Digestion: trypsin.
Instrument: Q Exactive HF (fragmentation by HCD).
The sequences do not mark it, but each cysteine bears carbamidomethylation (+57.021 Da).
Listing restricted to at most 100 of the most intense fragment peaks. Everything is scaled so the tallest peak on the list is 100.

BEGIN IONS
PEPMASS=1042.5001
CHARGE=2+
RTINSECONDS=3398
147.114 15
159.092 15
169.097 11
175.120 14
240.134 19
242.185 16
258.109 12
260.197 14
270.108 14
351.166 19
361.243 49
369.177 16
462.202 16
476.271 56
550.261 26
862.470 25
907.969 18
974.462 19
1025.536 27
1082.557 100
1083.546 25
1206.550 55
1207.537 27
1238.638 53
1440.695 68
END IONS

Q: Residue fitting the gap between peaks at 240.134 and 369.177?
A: Measured gap 129.043 versus residue mass 129.043: a match to glutamate (E).

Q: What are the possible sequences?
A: [-17.0265]-QKEQFSDGVGYSWIDTLK
Posterior probability: 0.99

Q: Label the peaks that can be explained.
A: 147.114 is y1 | 159.092 is immonium W | 240.134 is b2 | 242.185 is y2-H2O | 258.109 is internal EQ | 260.197 is y2 | 351.166 is b3-H2O | 361.243 is y3 | 369.177 is b3 | 476.271 is y4 | 862.470 is y7 | 1025.536 is y8 | 1082.557 is y9 | 1238.638 is y11 | 1440.695 is y13

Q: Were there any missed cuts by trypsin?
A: 1 in total, after K2.

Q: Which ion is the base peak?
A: Assignment for m/z 1082.557: y9, i.e. the last 9 residues (GYSWIDTLK), charge 1+.

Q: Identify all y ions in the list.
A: y1, y2, y3, y4, y7, y8, y9, y11 and y13.

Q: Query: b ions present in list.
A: b2 and b3.